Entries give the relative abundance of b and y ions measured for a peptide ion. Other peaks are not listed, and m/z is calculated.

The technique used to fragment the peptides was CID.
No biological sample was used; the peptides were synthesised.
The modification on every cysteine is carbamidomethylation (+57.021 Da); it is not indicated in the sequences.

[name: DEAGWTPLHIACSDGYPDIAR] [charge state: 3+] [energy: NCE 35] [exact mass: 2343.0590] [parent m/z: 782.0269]
Peak m/z | Relative intensity | annotation
245.077 | 5 | b2
246.156 | 1 | y2
286.164 | 4 | y5^2+
316.114 | 6 | b3
359.240 | 6 | y3
367.695 | 2 | y6^2+
373.135 | 6 | b4
396.206 | 1 | y7^2+
453.719 | 1 | y8^2+
474.267 | 2 | y4
497.235 | 1 | y9^2+
504.233 | 1 | b9^2+
559.215 | 20 | b5
571.320 | 100 | y5
577.251 | 13 | y10^2+
596.293 | 6 | b11^2+
612.769 | 2 | y11^2+
660.262 | 19 | b6
669.311 | 4 | y12^2+
676.309 | 18 | b12^2+
719.825 | 8 | b13^2+
734.383 | 15 | y6
757.315 | 2 | b7
791.405 | 33 | y7
794.383 | 4 | y14^2+
805.849 | 8 | b15^2+
842.909 | 74 | y15^2+
870.399 | 4 | b8
906.432 | 9 | y8
935.907 | 1 | b17^2+
986.473 | 32 | y17^2+
993.420 | 17 | b18^2+
993.464 | 17 | y9
1007.458 | 7 | b9
1049.962 | 2 | b19^2+
1085.481 | 5 | b20^2+
1120.542 | 3 | b10
1153.494 | 7 | y10
1191.579 | 9 | b11
1224.531 | 1 | y11
1337.615 | 1 | y12
1351.610 | 1 | b12
1438.642 | 1 | b13
1474.674 | 1 | y13
1553.669 | 1 | b14
1587.758 | 1 | y14
1684.811 | 1 | y15
1773.754 | 1 | b16
END

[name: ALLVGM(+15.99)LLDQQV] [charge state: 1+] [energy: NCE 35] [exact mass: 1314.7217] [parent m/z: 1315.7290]
Peak m/z | Relative intensity | annotation
374.203 | 1 | y3
397.281 | 1 | b4
454.302 | 1 | b5
489.230 | 2 | y4
601.338 | 6 | b6
602.314 | 1 | y5
714.422 | 22 | b7
715.398 | 6 | y6
827.506 | 31 | b8
862.434 | 2 | y7
919.455 | 18 | y8
942.533 | 34 | b9
1018.524 | 10 | y9
1070.591 | 52 | b10
1131.608 | 16 | y10
1198.650 | 100 | b11
1244.692 | 1 | y11
END

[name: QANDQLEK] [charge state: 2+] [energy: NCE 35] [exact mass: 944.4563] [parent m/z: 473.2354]
Peak m/z | Relative intensity | annotation
147.113 | 31 | y1
200.103 | 13 | b2
259.153 | 10 | y4^2+
276.155 | 52 | y2
314.146 | 8 | b3
373.688 | 42 | y6^2+
389.239 | 100 | y3
409.206 | 35 | y7^2+
429.173 | 50 | b4
517.298 | 69 | y4
557.231 | 26 | b5
632.325 | 35 | y5
670.315 | 24 | b6
746.368 | 37 | y6
799.358 | 21 | b7
817.405 | 12 | y7
END

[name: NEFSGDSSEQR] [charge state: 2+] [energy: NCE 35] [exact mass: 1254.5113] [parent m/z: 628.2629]
Peak m/z | Relative intensity | annotation
175.119 | 1 | y1
244.093 | 22 | b2
303.178 | 10 | y2
361.159 | 1 | y6^2+
389.670 | 1 | y7^2+
391.161 | 38 | b3
432.220 | 9 | y3
433.186 | 5 | y8^2+
478.193 | 27 | b4
506.720 | 13 | y9^2+
519.252 | 17 | y4
535.215 | 3 | b5
571.241 | 70 | y10^2+
606.284 | 33 | y5
650.242 | 13 | b6
721.311 | 21 | y6
737.274 | 7 | b7
778.333 | 66 | y7
824.306 | 3 | b8
865.365 | 100 | y8
953.348 | 7 | b9
1012.433 | 55 | y9
1081.407 | 10 | b10
1141.476 | 1 | y10
END